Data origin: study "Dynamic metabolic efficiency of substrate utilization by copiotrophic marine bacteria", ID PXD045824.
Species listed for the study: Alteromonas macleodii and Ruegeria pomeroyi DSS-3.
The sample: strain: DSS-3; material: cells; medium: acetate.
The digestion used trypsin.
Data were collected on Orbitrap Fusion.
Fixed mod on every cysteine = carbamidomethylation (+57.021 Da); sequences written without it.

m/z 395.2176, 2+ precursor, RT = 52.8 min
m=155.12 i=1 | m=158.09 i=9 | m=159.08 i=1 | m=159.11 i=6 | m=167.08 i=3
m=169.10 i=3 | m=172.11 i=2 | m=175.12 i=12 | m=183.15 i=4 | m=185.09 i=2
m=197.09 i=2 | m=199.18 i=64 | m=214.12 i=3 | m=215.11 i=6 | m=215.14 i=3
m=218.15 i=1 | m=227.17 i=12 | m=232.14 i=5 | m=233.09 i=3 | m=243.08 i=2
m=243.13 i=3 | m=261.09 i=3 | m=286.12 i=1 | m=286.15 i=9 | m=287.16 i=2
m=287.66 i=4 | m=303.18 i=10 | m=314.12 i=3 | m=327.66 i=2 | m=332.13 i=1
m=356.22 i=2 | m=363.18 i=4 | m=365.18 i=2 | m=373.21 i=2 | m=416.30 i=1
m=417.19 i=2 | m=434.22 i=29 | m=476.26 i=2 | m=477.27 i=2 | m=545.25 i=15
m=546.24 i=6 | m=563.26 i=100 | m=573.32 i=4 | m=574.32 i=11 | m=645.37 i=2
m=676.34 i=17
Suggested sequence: LIEMAGR, very high, 99%
Molecular formula: C33H60N10O10S | Monoisotopic mass: 788.4215 Da | Organism: Ruegeria pomeroyi | Neutral mass: 788.421 Da | Order not fixed by the main ion series: none
Fragment ions: 563.26 = y5, 199.18 = a2, 434.22 = y4, 676.34 = y6, 545.25 = y5-H2O, 175.12 = y1, 227.17 = b2, 303.18 = y3, 286.15 = y3-NH3, 158.09 = y1-NH3, 215.11 = y2-NH3, 232.14 = y2, 243.13 = internal IE, 261.09 = internal EM, 314.12 = internal EMA-H2O, 233.09 = internal EM-CO, 215.14 = internal IE-CO, 417.19 = y4-NH3, 243.08 = internal EM-H2O, 356.22 = b3, 332.13 = internal EMA